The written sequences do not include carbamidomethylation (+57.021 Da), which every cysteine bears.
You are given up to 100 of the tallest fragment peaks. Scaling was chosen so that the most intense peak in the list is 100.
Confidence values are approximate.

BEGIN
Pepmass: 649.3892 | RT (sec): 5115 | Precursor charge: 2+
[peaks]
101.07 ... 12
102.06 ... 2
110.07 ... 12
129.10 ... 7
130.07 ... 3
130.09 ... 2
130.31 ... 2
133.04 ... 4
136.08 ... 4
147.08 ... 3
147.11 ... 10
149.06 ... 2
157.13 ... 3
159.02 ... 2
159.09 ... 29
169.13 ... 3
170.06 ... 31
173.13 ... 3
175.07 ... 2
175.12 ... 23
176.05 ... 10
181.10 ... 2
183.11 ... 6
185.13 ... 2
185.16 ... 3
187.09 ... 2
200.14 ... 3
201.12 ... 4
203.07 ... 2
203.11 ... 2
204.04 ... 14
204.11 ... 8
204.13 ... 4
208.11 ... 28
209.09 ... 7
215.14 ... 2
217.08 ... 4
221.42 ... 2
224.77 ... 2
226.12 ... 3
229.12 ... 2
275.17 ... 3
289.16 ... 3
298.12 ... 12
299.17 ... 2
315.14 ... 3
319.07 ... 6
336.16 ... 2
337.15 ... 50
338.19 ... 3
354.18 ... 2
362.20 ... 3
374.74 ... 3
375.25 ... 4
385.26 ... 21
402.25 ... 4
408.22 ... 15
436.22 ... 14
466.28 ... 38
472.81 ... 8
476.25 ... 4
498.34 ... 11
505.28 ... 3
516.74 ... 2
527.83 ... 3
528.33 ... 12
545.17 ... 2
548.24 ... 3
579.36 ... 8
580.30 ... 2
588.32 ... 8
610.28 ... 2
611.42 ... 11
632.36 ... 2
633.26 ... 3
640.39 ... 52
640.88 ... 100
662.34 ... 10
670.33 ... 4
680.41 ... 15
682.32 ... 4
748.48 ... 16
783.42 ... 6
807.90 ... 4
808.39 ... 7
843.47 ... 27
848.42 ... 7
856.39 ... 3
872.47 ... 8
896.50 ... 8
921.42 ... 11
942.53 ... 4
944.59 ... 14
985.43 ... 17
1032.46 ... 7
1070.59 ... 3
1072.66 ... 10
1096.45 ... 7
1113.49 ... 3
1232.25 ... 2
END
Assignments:
a1	101.07
imm H	110.07
y1	175.12
b2-18	208.11
b2-17	209.09
b2	226.12
b3-18	336.16
b3-17	337.15
b3	354.18
y6(2+)	374.74
y3	385.26
y8(2+)	472.81
y4	498.34
y9-17(2+)	528.33
y5	611.42
prec-18(2+)	640.39
prec-17(2+)	640.88
b6-17	670.33
y6	748.48
b7-17	783.42
b8-17	896.50
y8	944.59
y9	1072.66
Likeliest peptide: QPQPVHLLPLR - confident
Modified residues: none
Chemical formula: C60H100N18O14
Mass error: -2.2 ppm
Share of listed intensity explained: 46%
Bond coverage: 7 of 10
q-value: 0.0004
Observed mass: 1296.764 Da
Order taken from the database: Q1-P2, P4-V5, P9-L10

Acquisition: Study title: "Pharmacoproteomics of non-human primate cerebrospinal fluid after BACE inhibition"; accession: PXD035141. The sample material stems from Macaca mulatta. Recorded for this sample: material: cerebrospinal fluid. Proteolysis: trypsin. The measurements used Q Exactive as the mass spectrometer and HCD for fragmentation.